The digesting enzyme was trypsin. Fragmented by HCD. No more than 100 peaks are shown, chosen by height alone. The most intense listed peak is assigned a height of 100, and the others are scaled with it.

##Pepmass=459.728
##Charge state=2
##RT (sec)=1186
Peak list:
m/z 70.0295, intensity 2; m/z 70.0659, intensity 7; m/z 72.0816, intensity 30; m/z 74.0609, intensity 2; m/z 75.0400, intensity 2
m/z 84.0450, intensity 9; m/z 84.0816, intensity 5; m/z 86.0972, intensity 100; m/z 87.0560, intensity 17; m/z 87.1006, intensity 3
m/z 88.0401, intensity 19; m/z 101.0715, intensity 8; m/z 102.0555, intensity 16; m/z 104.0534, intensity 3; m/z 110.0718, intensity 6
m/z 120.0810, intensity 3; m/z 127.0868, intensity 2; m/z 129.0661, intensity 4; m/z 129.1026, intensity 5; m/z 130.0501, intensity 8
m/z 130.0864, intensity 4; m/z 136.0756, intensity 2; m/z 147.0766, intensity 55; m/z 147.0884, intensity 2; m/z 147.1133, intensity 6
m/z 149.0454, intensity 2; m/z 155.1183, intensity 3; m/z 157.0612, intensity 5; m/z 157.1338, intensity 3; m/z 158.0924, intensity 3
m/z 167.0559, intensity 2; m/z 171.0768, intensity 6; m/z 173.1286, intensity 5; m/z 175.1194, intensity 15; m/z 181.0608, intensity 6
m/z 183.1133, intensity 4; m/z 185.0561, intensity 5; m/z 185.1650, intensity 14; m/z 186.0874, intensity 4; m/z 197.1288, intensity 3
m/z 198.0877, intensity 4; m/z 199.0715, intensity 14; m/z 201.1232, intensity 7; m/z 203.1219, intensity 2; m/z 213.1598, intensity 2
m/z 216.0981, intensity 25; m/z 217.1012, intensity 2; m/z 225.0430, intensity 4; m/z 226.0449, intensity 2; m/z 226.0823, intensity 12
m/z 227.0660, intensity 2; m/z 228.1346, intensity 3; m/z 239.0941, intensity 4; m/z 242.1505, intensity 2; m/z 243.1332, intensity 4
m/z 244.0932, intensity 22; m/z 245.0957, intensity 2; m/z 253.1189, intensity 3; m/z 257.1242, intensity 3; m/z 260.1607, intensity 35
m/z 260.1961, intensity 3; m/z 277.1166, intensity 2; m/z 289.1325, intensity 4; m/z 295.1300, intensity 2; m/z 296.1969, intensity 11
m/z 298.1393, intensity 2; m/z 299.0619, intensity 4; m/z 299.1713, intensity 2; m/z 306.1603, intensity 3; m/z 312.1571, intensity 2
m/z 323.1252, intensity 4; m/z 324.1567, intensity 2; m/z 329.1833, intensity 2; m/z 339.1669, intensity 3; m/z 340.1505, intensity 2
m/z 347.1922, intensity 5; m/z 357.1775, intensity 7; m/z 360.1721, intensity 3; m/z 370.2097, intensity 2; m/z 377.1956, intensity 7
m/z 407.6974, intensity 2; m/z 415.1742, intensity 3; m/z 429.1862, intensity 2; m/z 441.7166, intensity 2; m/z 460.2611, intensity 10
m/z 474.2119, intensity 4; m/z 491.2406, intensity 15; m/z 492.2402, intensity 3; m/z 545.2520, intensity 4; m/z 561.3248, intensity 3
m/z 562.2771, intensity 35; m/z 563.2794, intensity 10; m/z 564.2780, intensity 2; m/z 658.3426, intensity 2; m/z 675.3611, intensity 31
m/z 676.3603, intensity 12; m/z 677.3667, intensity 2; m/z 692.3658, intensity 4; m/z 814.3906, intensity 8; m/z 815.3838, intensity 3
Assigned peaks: 175.1194 = y1 +R, 306.1603 = y2 +M, 377.1956 = y3 +A, 491.2406 = y4 +N, 562.2771 = y5 +A, 675.3611 = y6 +L, 244.0932 = b2 +NE, 357.1775 = b3 +L, 158.0924 = y1-17, 289.1325 = y2-17, 360.1721 = y3-17, 474.2119 = y4-17, 545.2520 = y5-17, 226.0823 = b2-18, 227.0660 = b2-17, 339.1669 = b3-18, 340.1505 = b3-17, 87.0560 = a1, 216.0981 = a2, 329.1833 = a3, 186.0874 = int(AN), 243.1332 = int(EL), 257.1242 = int(ANA), 299.1713 = int(LAN), 370.2097 = int(LANA), 84.0450 = Imm-E-18, 86.0972 = Imm-L/I, 102.0555 = Imm-E, 104.0534 = Imm-M, 87.1006 = Imm-L/I isotope, 217.1012 = a2 isotope, 245.0957 = b2 isotope, 492.2402 = y4 isotope, 563.2794 = y5 isotope, 564.2780 = y5 2nd isotope, 676.3603 = y6 isotope, 677.3667 = y6 2nd isotope
Top hit: NELANAMR
Estimated probability: 0.99
Other possibilities: none
Chemical formula: C36H63N13O13S | Share of listed intensity explained: 51% | Bond coverage: 6 of 7 | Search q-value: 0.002 | Neutral mass: 917.441 Da